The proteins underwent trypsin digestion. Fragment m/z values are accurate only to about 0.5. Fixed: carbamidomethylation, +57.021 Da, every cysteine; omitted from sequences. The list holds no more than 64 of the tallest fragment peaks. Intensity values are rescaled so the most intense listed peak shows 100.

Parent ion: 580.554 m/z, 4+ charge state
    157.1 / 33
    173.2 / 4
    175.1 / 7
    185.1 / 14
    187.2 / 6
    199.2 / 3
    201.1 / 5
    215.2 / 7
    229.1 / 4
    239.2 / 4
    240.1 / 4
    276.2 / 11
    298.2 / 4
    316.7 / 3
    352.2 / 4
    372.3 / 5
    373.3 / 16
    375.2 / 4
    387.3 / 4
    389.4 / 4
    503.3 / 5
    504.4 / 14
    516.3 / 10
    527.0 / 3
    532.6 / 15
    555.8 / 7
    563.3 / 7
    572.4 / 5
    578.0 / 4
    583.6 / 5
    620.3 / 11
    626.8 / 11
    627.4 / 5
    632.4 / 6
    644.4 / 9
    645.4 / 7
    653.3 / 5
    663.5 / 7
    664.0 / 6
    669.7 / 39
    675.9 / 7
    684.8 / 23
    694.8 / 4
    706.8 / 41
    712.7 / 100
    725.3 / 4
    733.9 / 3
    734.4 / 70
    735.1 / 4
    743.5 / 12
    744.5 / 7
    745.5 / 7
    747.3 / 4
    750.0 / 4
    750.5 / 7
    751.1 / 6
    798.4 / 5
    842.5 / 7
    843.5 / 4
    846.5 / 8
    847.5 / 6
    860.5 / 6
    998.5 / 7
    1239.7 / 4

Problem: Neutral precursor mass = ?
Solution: (m/z − 1.00728) × 4 = 2318.187 Da.

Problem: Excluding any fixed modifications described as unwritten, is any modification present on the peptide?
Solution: No.

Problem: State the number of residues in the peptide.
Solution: A total of 20 residues.

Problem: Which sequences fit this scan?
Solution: ALEQETRDGGQEYVVKEVLR
Match probability: 99%

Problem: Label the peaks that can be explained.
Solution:
- a2 or y1-H2O, 157.1
- y1, 175.1
- b2, 185.1
- y6 2+, 372.3
- y3, 387.3
- y8 2+, 503.3
- y4, 516.3
- y16 3+, 626.8
- y5-NH3, 627.4
- y5, 644.4
- y17 3+, 669.7
- y18 3+, 712.7
- y6, 743.5
- y6 13C, 744.5
- y7, 842.5
- y7 13C, 843.5